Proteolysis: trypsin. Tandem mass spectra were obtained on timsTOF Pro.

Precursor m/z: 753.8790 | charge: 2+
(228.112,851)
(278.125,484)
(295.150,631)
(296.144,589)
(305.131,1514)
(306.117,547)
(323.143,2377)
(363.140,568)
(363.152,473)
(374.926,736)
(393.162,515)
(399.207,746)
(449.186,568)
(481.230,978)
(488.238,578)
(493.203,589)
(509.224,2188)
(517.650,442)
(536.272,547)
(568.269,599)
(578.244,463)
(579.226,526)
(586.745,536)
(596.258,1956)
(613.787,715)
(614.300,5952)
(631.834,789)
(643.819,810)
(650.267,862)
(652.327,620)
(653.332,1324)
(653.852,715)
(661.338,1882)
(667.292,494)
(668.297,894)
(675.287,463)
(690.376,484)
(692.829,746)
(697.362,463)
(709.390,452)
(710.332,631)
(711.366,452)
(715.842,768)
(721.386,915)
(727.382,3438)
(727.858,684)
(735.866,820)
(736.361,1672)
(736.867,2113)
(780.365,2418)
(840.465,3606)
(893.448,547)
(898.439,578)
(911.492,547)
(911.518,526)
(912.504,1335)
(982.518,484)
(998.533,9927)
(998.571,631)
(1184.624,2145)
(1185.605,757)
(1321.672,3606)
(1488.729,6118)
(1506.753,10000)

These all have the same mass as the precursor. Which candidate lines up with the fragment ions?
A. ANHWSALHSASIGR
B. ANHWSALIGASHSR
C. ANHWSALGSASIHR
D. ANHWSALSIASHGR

It's B: ANHWSALIGASHSR. Matching b and y ions: 12 for A, 14 for B, 12 for C and 12 for D.

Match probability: 0.99
Interpreted peaks:
m/z 295.15: a3
m/z 305.13: b3-H2O
m/z 306.12: b3-NH3
m/z 323.14: b3
m/z 399.21: y3
m/z 481.23: a4
m/z 509.22: b4
m/z 578.24: b5-H2O
m/z 579.23: b5-NH3
m/z 596.26: b5
m/z 614.30: y6
m/z 650.27: b6-NH3
m/z 652.33: y12-H2O(2+)
m/z 661.34: y12(2+)
m/z 667.29: b6
m/z 727.38: y7
m/z 780.37: b7
m/z 840.47: y8
m/z 893.45: b8
m/z 998.53: y10
m/z 1184.62: y11
m/z 1321.67: y12
m/z 1506.75: precursor